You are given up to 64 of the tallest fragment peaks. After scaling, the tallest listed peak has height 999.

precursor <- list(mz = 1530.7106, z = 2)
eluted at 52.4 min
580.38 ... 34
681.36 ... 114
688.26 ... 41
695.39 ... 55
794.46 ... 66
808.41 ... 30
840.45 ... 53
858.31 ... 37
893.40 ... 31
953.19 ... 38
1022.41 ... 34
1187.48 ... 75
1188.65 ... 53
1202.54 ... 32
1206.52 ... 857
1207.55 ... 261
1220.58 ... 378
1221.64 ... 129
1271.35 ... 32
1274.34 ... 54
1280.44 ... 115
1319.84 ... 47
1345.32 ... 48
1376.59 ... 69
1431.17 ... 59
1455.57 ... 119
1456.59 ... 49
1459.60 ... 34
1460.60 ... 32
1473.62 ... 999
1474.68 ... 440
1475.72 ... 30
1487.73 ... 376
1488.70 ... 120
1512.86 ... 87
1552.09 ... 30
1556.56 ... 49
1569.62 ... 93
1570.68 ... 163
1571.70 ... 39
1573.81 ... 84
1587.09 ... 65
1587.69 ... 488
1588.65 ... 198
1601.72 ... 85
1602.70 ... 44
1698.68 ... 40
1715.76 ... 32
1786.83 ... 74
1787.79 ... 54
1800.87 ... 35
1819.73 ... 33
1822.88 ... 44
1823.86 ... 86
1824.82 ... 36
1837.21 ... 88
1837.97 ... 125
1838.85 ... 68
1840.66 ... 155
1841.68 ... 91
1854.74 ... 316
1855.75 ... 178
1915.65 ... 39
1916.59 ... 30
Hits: {"LSGEDADGLLC(+71.04)EAQNPGLPSEVITC(+57.02)GESK": "70%"}
Matched peaks: 1473.62 y14 or b14, 1206.52 y11, 1587.69 y15, 1854.74 b18, 1207.55 y11 isotope, 1588.65 y15 isotope, 1855.75 b18 isotope, 1570.68 y15-NH3 or b15-NH3, 1455.57 b14-H2O, 1280.44 y24++, 681.36 y6, 1569.62 b15-H2O, 1786.83 y17, 1376.59 y13, 1787.79 y17 isotope, 840.45 b9-H2O, 688.26 b7, 1698.68 y16-NH3, 858.31 b9, 580.38 y5, 1022.41 y9, 1715.76 y16, 893.40 y8

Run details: Source species: Verticillium longisporum. Experimental condition: strain: Vl43; material: culture supernatant (exoproteome); medium: simulated xylem medium; time: 4 days in test medium after 4 days pre-culture. Proteins were subjected to digestion with trypsin. Fragmentation by CID; spectra measured on LTQ Orbitrap Velos. Low-resolution MS/MS; allow 0.5 m/z on fragment masses.